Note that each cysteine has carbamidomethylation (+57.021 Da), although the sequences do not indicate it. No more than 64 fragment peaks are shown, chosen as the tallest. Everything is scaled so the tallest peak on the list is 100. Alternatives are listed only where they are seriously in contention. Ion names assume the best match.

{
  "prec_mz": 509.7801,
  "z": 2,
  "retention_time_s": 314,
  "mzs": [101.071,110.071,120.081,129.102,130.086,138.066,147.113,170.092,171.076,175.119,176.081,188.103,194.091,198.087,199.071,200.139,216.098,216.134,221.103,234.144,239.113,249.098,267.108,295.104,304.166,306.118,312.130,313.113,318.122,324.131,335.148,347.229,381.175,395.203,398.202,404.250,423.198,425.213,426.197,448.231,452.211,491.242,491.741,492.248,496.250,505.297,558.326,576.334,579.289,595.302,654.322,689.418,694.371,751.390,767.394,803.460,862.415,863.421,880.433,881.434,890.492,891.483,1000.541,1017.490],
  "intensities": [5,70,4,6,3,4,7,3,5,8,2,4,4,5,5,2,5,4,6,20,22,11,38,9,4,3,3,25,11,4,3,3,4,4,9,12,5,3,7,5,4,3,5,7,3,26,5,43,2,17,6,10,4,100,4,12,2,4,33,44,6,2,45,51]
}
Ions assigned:
101.071 a1
129.102 y1-H2O
130.086 y1-NH3
147.113 y1
188.103 a2
198.087 b2-H2O
199.071 b2-NH3
216.098 b2
216.134 y2-H2O
234.144 y2
312.130 b3-H2O
313.113 b3-NH3
347.229 y3
404.250 y4
425.213 b4-H2O
426.197 b4-NH3
496.250 b5-H2O
505.297 y5
558.326 y6-H2O
576.334 y6
654.322 b7-H2O
689.418 y7
803.460 y8
890.492 y9
Peptide candidates:
#1 QSNLATGLSK	99%
Formula: C42H75N13O16 | Monoisotopic mass: 1017.5455 Da | Precursor mass error: +0.2 ppm | Explained intensity: 29% | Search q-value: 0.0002 | Precursor neutral mass: 1017.546 Da

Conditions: Protease used: trypsin. Instrument | Orbitrap Fusion Lumos.